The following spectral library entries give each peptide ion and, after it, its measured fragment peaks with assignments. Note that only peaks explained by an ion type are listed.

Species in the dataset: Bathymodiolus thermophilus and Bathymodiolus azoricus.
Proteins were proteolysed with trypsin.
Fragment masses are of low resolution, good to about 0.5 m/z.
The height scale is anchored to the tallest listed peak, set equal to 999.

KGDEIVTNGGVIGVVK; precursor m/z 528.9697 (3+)
<peaks>
> 372.5 215 "b7 2+"
> 402.4 313 "y4"
> 422.1 136 "y9 2+"
> 429.4 108 "b8 2+"
> 457.9 298 "b9 2+"
> 472.4 354 "y10 2+"
> 486.4 165 "b10 2+"
> 515.4 999 "y5"
> 516.5 354 "y5 isotope"
> 543.3 157 "b5"
> 592.6 139 "b12 2+"
> 614.4 174 "y6 or a6"
> 642.5 552 "b6"
> 643.6 168 "b6 isotope"
> 670.7 160 "b14 2+"
> 671.5 213 "y7"
> 728.6 147 "y8"
> 729.6 85 "y8 isotope"
> 743.5 144 "b7"
> 971.6 125 "b10"
</peaks>
Conf.: high, 99%

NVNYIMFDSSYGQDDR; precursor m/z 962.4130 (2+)
<peaks>
> 405.2 160 "y3"
> 491.3 296 "b4"
> 533.3 122 "y4"
> 587.4 115 "b5-NH3"
> 590.2 560 "y5"
> 591.3 215 "y5 isotope"
> 604.4 312 "b5"
> 718.5 233 "b6-NH3"
> 735.5 185 "b6"
> 753.3 160 "y6"
> 840.5 303 "y7"
> 856.2 504 "y14 2+"
> 865.6 122 "b7-NH3"
> 882.5 255 "b7"
> 927.4 776 "y8"
> 928.3 172 "y8 isotope"
> 953.4 210 "precursor-H2O 2+"
> 997.6 176 "b8"
> 1042.5 583 "y9"
> 1084.5 219 "b9"
> 1154.7 194 "b10-NH3"
> 1171.5 172 "b10"
> 1172.5 231 "y10-NH3"
> 1173.5 122 "y10-NH3 isotope"
> 1189.5 999 "y10"
> 1302.6 127 "y11-H2O"
> 1303.5 113 "y11-H2O isotope"
> 1316.6 122 "b11-H2O"
> 1317.5 154 "b11-NH3"
> 1320.5 983 "y11"
> 1321.6 940 "y11 isotope"
> 1334.7 138 "b11"
> 1335.6 113 "b11 isotope"
> 1433.6 341 "y12"
> 1519.9 133 "b13"
</peaks>
Conf.: high, 99%

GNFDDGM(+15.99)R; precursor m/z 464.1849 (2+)
<peaks>
> 155.1 47 "b2-NH3"
> 172.1 155 "b2"
> 175.2 53 "y1"
> 319.3 208 "b3"
> 322.1 64 "y2"
> 379.0 576 "y3 or y6 2+"
> 417.2 117 "b4-NH3"
> 434.2 164 "b4"
> 435.2 42 "b4 isotope"
> 455.1 999 "precursor-H2O 2+"
> 494.3 397 "y4"
> 495.3 93 "y4 isotope"
> 532.2 47 "b5-NH3"
> 549.3 126 "b5"
> 609.3 443 "y5"
> 610.2 221 "y5 isotope"
> 736.3 55 "b7-NH3"
> 756.4 352 "y6"
> 757.4 210 "y6 isotope"
</peaks>
Conf.: high, 99%

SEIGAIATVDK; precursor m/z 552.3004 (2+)
<peaks>
> 189.1 74 "a2"
> 217.1 195 "b2"
> 330.3 90 "b3"
> 361.4 45 "y3"
> 387.3 40 "b4"
> 444.4 240 "y9 2+"
> 458.3 80 "b5"
> 462.3 194 "y4"
> 463.4 60 "y4 isotope"
> 533.3 268 "y5"
> 543.0 999 "precursor-H2O 2+"
> 571.3 95 "b6"
> 624.3 57 "b7-H2O"
> 642.4 101 "b7"
> 643.3 35 "b7 isotope"
> 646.4 203 "y6"
> 647.4 34 "y6 isotope"
> 717.5 74 "y7"
> 774.5 432 "y8"
> 775.5 125 "y8 isotope"
> 887.5 498 "y9"
> 888.5 178 "y9 isotope"
</peaks>
Conf.: high, 99%

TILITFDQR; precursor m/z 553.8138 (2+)
<peaks>
> 187.2 259 "a2"
> 215.2 303 "b2"
> 283.2 35 "y4 2+"
> 303.3 86 "y2"
> 328.3 343 "b3"
> 418.3 105 "y3"
> 441.3 350 "b4"
> 446.8 254 "y7 2+"
> 524.5 80 "b5-H2O"
> 542.5 102 "b5"
> 544.5 343 "precursor-H2O 2+"
> 565.3 179 "y4"
> 566.4 68 "y4 isotope"
> 648.4 44 "y5-H2O"
> 666.4 903 "y5"
> 667.4 288 "y5 isotope"
> 689.5 60 "b6"
> 779.4 569 "y6"
> 780.5 165 "y6 isotope"
> 804.6 64 "b7"
> 875.6 36 "y7-NH3"
> 892.6 999 "y7"
> 893.5 343 "y7 isotope"
</peaks>
Conf.: high, 99%

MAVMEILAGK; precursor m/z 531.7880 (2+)
<peaks>
> 175.1 108 "a2"
> 203.1 351 "b2"
> 275.3 213 "y3"
> 302.2 359 "b3"
> 388.4 138 "y4"
> 389.5 35 "y4 isotope"
> 431.2 354 "y8 2+"
> 433.4 195 "b4"
> 501.4 107 "y5"
> 523.1 115 "precursor-H2O 2+"
> 562.3 37 "b5"
> 630.5 381 "y6"
> 631.5 158 "y6 isotope"
> 675.3 149 "b6"
> 761.5 938 "y7"
> 762.6 276 "y7 isotope"
> 788.5 141 "b7"
> 789.5 55 "b7 isotope"
> 859.5 87 "b8"
> 860.5 999 "y8"
> 861.5 301 "y8 isotope"
> 931.6 222 "y9"
> 932.6 81 "y9 isotope"
</peaks>
Conf.: high, 99%